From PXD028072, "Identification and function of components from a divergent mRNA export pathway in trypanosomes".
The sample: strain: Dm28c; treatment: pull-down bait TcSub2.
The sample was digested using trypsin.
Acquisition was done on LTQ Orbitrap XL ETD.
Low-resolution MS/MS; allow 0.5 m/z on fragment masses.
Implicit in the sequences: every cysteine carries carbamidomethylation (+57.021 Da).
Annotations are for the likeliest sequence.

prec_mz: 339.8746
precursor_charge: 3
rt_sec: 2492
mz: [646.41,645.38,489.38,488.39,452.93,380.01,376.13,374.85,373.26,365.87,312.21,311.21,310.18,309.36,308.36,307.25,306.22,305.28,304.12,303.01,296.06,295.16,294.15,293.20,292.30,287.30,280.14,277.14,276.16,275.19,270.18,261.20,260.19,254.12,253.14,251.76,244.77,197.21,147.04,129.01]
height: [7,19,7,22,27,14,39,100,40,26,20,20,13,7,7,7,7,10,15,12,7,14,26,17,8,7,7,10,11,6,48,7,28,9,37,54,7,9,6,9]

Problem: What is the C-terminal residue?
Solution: Residue: lysine (K).

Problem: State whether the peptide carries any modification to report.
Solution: Negative.

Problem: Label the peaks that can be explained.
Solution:
y1 +K: 147.04
y2 +I: 260.19
y3 +I: 373.26
y4 +D: 488.39
y4++: 244.77
y6++ +PY: 374.85
y7++ +R: 452.93
b2 +LR: 270.18
b5 +PYD: 645.38
b6++ +I: 380.01
y1-H2O: 129.01
y6-H2O++: 365.87
b2-NH3: 253.14
y4 isotope: 489.38
b5 isotope: 646.41

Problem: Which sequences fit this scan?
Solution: LRPYDIIK
Assignment confidence: very high, 99%

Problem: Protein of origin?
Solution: S-adenosylmethionine synthase (TCDM_02068, V5B756), residues 346 to 353.

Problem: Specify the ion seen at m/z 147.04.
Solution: m/z 147.04 represents y1, namely the last residue (K), charge 1+.